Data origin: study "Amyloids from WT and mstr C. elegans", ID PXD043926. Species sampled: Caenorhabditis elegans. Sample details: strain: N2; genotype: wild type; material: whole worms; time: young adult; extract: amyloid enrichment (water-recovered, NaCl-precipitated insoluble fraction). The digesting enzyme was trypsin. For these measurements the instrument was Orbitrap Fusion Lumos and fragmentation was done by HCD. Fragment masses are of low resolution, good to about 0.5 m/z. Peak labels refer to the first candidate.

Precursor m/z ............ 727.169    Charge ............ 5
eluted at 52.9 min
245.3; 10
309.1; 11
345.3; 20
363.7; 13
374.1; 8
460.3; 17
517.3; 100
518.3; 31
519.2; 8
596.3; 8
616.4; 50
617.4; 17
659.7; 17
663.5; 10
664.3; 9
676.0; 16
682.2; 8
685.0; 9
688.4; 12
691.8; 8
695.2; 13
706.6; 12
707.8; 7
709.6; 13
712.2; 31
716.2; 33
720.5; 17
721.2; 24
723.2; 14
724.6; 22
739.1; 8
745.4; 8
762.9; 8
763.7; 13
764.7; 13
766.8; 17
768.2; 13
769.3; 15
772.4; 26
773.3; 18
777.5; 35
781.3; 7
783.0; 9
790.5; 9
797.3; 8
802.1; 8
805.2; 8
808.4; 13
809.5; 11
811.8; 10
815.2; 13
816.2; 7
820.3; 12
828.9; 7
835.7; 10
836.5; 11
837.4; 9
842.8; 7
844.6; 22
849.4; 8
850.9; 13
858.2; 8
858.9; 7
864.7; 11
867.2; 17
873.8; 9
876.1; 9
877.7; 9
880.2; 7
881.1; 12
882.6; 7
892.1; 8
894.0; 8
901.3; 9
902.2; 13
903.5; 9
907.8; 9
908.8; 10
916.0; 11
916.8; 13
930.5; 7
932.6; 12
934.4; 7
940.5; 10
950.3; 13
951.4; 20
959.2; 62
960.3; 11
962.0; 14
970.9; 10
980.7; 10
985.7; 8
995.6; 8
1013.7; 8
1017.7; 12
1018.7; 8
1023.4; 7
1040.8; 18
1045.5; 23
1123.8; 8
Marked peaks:
* 345.3 = y3
* 460.3 = y4
* 517.3 = y5
* 616.4 = y6
* 1017.7 = y10
* 716.2 = y14++
* 959.2 = y18++
* 1040.8 = y19++
* 596.3 = b6
* 808.4 = b8
* 663.5 = b12++
* 720.5 = b13++
* 916.0 = b16++
* 980.7 = b17++
* 790.5 = b8-H2O
* 518.3 = y5 13C
* 617.4 = y6 13C
* 1018.7 = y10 13C
Best match: APPSQDVLKEIFNLYDEELDGKIDGTQVGDVAR 0.99
Chemical formula: C159H251N41O56
Source protein: Myosin, essential light chain (mlc-3, P53014)
Protein positions: 2-34
Organism: Caenorhabditis elegans
Neutral mass: 3630.809 Da
Residues the ladder does not order: A1-D6, V7-L8, K9-F12, E18-L19, D20-I23, D24-Q27, V31-R33